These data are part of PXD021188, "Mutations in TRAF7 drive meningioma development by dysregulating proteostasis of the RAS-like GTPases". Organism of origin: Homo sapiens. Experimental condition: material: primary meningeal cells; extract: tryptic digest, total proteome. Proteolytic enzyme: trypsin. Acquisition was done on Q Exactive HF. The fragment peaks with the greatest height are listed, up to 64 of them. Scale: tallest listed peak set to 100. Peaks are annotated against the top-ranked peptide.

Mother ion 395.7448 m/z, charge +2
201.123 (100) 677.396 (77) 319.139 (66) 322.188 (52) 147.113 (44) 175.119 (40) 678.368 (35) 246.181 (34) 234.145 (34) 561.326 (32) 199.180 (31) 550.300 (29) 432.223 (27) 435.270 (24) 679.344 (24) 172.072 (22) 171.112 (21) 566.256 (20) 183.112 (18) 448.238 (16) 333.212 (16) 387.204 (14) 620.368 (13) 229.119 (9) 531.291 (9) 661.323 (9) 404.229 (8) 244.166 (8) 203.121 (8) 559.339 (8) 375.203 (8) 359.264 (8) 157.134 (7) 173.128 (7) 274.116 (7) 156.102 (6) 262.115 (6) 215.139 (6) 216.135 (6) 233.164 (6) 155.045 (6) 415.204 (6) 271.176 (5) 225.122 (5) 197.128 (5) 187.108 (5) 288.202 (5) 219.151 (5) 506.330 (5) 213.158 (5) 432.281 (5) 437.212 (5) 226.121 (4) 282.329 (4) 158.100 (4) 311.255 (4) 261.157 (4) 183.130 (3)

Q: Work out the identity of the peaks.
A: 147.113 y1, 246.181 y2, 359.264 y3, 506.330 y4, 677.396 y6, 171.112 b2, 432.223 b4, 404.229 a4, 319.139 int. GNF, 375.203 int. NFI

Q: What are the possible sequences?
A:
#1 IGNFIVK (0.99)

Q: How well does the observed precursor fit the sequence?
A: The calculated m/z is 395.7447, so the error is +0.2 ppm.

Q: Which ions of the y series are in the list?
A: y1, y2, y3, y4 and y6.

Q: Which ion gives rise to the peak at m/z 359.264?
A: The ion y3 accounts for m/z 359.264: the last 3 residues (IVK), charge 1+.